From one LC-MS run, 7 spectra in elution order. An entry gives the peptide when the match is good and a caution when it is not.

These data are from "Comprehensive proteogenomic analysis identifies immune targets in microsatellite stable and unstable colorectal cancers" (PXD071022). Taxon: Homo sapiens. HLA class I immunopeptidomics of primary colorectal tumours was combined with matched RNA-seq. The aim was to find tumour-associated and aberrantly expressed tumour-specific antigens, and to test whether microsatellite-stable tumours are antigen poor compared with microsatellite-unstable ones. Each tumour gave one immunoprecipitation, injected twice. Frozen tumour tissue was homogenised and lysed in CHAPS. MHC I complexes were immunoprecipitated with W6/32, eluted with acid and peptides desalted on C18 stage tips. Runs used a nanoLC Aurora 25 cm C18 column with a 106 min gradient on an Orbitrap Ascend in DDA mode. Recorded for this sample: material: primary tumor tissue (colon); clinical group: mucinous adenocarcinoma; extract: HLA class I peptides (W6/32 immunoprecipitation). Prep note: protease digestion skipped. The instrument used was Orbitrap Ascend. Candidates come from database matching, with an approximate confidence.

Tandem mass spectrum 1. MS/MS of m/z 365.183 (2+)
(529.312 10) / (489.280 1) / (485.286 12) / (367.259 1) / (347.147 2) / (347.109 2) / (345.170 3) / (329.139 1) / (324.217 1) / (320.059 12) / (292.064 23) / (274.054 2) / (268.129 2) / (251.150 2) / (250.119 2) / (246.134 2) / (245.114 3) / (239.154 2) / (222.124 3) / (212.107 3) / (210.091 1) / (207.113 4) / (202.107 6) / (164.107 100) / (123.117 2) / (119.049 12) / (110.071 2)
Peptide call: none found
Measured neutral mass: 728.351 Da

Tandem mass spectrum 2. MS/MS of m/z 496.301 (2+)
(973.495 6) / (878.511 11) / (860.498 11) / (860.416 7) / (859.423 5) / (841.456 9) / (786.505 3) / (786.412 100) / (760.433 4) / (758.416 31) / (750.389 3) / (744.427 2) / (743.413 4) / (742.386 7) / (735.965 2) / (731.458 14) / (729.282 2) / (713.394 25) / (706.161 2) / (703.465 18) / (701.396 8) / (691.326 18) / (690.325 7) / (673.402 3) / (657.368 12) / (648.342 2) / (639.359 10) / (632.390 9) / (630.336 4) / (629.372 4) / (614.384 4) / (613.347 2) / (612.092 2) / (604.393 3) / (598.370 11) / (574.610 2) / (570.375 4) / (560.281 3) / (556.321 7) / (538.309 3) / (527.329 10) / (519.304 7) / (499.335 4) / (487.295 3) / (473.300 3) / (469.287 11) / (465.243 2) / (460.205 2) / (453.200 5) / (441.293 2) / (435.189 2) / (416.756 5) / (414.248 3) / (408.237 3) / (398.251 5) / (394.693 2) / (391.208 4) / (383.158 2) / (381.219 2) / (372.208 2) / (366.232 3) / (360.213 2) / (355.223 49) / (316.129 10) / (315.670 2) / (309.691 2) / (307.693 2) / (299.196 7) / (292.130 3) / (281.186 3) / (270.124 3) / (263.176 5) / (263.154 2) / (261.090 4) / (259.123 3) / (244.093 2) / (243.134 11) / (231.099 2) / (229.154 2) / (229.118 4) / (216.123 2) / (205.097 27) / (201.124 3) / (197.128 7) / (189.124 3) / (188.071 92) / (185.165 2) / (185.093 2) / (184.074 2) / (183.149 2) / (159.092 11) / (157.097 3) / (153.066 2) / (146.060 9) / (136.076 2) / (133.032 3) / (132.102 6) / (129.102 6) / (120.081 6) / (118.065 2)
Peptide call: unidentified
Measured neutral mass: 990.587 Da

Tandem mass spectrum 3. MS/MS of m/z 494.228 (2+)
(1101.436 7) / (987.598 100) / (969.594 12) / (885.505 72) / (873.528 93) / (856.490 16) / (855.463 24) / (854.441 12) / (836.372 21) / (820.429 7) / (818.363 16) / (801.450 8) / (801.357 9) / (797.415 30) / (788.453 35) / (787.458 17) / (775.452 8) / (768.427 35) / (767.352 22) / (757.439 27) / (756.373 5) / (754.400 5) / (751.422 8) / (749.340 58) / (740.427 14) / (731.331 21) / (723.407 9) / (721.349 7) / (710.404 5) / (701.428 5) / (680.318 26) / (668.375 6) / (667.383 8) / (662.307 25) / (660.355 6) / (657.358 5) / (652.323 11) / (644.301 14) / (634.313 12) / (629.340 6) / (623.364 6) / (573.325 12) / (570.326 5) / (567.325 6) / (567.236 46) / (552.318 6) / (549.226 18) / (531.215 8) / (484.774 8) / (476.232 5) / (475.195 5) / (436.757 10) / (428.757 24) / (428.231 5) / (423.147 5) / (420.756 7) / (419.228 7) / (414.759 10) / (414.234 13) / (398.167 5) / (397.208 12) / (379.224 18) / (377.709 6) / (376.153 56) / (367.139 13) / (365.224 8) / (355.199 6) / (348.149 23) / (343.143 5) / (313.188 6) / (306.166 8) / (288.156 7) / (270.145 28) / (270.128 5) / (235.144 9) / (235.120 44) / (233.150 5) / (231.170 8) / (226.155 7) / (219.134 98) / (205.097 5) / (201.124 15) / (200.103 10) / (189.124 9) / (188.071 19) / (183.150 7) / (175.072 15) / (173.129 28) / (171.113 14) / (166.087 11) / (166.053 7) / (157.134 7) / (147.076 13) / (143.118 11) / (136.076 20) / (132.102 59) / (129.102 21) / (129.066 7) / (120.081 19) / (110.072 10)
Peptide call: no reliable match
Measured neutral mass: 986.441 Da

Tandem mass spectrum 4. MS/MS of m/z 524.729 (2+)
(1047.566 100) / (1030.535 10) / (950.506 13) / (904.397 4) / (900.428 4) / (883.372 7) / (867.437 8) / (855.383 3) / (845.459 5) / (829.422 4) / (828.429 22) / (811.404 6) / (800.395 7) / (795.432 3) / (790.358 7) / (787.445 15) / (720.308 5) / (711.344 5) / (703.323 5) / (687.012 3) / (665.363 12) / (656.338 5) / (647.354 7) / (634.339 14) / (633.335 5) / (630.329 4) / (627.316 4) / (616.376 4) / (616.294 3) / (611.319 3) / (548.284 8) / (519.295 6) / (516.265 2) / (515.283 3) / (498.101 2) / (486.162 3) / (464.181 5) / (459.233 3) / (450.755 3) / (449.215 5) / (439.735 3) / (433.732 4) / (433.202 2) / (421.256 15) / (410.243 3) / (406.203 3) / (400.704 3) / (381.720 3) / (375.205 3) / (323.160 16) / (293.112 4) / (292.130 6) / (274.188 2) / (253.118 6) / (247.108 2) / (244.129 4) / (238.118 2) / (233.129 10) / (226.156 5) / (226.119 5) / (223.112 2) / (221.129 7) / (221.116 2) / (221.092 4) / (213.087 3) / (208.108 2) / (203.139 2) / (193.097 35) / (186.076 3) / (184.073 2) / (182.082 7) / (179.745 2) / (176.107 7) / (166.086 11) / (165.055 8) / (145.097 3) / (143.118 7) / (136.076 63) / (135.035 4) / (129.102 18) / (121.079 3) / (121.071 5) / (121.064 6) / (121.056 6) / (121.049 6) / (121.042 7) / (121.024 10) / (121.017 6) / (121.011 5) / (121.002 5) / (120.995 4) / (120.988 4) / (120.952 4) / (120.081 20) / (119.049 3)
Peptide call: GSNSSRMYF - strong, 90%
Modified residues: none
Share of listed intensity explained: 18%
From protein: DNA mismatch repair protein Mlh1 (MLH1, P40692)
Residues: 336-344
Measured neutral mass: 1047.443 Da
Annotation: 120.081 [imm. F] | 136.076 [imm. Y] | 166.086 [y1] | 616.294 [y4] | 703.323 [y5] | 720.308 [b7] | 790.358 [y6] | 855.383 [a8] | 883.372 [b8] | 904.397 [y7]

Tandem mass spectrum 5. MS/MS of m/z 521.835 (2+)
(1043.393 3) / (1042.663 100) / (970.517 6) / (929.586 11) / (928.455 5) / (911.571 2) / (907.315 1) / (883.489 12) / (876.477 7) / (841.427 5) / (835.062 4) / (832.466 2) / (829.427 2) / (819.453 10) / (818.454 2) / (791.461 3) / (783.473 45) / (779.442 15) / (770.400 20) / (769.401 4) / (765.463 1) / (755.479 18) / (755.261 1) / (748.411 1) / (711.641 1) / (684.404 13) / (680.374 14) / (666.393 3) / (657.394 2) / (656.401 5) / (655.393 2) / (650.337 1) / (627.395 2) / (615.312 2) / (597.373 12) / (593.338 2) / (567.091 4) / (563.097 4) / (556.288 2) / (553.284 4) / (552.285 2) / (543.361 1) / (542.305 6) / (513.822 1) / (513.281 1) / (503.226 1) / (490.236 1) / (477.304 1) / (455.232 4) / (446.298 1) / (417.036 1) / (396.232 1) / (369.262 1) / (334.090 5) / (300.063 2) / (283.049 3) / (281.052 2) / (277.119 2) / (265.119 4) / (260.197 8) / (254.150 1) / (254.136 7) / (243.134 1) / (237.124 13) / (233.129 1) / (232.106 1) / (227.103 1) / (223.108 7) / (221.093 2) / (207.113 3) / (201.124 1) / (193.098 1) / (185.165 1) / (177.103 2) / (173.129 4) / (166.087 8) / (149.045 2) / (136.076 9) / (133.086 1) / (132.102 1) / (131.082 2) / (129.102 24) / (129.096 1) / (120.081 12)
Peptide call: RLVLDSVKL - moderate, 80%
Measured neutral mass: 1041.655 Da
Annotation: 132.102 [y1] | 260.197 [y2] | 369.262 [b3] | 446.298 [y4] | 597.373 [b5] | 656.401 [y6-H2O] | 666.393 [b6-H2O] | 684.404 [b6] | 755.479 [a7] | 765.463 [b7-H2O] | 783.473 [b7] | 911.571 [b8] | 1042.663 [parent]
Likely interfering peptide: ASINRIYGF (2+), giving 166.087 [y1] | 223.108 [y2] | 542.305 [b5] | 655.393 [b6] | 769.401 [y6] | 818.454 [b7]

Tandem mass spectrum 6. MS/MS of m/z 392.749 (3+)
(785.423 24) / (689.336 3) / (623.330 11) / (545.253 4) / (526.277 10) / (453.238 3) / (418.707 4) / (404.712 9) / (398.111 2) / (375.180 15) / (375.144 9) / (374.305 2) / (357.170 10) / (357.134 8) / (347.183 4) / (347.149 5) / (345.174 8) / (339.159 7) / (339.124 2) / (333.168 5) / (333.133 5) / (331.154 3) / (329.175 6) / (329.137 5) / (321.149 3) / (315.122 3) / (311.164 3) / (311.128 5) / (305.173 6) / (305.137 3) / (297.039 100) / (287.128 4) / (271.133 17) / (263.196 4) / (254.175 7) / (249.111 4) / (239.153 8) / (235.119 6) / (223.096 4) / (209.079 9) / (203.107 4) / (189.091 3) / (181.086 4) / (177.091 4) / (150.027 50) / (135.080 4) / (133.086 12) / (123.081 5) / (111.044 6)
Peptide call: no confident match
Measured neutral mass: 1175.225 Da

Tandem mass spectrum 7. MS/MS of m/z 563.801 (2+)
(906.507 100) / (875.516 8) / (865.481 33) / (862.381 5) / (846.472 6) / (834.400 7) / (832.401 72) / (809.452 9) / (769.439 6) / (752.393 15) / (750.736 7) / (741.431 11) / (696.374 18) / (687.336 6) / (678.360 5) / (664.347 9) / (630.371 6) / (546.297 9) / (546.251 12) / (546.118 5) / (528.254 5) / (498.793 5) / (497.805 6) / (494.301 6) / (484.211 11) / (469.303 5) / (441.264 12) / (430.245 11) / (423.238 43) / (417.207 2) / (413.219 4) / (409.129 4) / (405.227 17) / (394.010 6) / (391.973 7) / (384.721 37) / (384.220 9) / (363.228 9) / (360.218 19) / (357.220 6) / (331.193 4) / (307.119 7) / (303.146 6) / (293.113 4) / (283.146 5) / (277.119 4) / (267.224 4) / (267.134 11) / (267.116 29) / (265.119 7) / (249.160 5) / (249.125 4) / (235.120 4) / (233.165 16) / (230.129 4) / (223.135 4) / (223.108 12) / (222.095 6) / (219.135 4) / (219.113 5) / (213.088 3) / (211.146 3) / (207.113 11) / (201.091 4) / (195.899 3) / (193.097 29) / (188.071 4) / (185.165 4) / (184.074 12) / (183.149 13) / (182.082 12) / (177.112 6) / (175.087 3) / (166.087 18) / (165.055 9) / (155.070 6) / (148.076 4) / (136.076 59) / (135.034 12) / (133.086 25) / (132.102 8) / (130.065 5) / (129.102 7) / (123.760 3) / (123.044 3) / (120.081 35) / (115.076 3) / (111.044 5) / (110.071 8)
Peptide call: no reliable match
Measured neutral mass: 1125.587 Da